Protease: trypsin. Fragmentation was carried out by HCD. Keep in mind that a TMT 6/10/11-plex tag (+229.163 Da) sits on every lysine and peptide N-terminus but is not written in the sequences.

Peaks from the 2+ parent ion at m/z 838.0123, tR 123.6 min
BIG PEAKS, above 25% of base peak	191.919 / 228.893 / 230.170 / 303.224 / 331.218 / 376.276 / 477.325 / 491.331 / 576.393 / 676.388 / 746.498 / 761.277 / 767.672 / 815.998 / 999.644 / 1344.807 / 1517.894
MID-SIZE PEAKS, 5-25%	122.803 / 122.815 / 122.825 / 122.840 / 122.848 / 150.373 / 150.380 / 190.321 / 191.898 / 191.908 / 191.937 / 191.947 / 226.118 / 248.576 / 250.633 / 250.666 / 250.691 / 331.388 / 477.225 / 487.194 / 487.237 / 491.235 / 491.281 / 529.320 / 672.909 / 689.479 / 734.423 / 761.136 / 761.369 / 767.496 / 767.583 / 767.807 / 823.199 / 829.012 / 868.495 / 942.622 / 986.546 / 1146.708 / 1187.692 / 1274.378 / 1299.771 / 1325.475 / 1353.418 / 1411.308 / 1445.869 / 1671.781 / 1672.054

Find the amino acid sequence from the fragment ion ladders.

Taking the precursor at m/z 838.0123 with its charge of 2+, we get a neutral mass of 1674.010 Da.

y series | from C-terminus | start H2O + H+ (19.018):
y1 376.276: +357.258 = K(+229.16)
y2 477.325: +101.049 = T
y3 576.393: +99.068 = V
y4 689.479: +113.086 = L/I
y5 746.498: +57.019 = G
y7 942.622: +196.124 = a mass that would fit P + V
y8 999.644: +57.022 = G
y9 1146.708: +147.064 = F
y11 1344.807: +198.099 = a mass that would fit P + T
Remainder from the last y ion to MH+: 330.21 = T with the terminal +229.16

b series, reading in from the N-terminus, initial value a proton (1.007):
b1 331.218: +330.211 = T with the terminal +229.16
b3 529.320: +198.102 = a mass that would fit P + T
b4 676.388: +147.068 = F
b(n) 986.546: +310.158 = residues not identified by this step

Combined: T[198.102]FG[196.124]GLVTK. These steps give only the mass of each gap. L stands for leucine or isoleucine, which have the same mass.

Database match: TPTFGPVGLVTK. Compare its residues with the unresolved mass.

198.102 = PT (calculated 198.100)
196.124 = PV (calculated 196.121)
The whole peptide comes to 1674.012 Da, against 1674.010 measured.

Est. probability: 99%
Assignments:
230.170,whole tag
303.224,a1
331.218,b1
376.276,y1
477.325,y2
529.320,b3
576.393,y3
672.909,y11++
676.388,b4
689.479,y4
746.498,y5
829.012,precursor-H2O++
942.622,y7
986.546,b8
999.644,y8
1146.708,y9
1344.807,y11